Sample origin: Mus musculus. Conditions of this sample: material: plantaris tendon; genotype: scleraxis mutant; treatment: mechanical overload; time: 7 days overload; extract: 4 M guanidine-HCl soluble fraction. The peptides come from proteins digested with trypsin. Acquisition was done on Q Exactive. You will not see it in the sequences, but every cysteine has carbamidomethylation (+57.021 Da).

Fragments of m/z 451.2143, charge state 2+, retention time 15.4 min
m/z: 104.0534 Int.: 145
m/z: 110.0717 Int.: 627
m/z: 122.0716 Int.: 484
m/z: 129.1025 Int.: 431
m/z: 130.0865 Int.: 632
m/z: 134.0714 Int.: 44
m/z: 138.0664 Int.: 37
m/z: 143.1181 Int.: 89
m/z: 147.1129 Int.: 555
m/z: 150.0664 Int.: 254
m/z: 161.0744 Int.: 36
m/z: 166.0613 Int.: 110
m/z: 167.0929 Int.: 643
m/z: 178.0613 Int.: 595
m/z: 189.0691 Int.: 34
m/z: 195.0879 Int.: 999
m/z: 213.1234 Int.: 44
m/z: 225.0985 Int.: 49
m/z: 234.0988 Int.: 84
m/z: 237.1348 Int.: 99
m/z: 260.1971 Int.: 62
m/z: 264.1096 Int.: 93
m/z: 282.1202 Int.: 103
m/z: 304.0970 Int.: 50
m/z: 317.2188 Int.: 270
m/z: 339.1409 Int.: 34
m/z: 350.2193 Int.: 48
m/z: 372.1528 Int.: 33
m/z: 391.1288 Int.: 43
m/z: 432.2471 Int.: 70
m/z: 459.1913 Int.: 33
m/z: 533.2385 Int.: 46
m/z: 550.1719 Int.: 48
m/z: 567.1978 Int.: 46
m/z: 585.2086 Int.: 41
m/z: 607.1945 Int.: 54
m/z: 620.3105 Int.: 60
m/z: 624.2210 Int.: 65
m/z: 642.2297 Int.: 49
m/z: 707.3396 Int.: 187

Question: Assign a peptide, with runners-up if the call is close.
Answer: GHSGMDGLK (0.99)

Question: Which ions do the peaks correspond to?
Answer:
imm M 104.05
imm H 110.07
y1-H2O 129.10
y1-NH3 130.09
y1 147.11
internal GM-CO 161.07
a2 167.09
internal GM 189.07
b2 195.09
internal HS 225.10
y2 260.20
b3-H2O 264.11
b3 282.12
internal GMD 304.10
y3 317.22
b4 339.14
internal SGMD 391.13
y4 432.25
b6-H2O 567.20
b6 585.21
y6 620.31
b7-H2O 624.22
b7 642.23
y7 707.34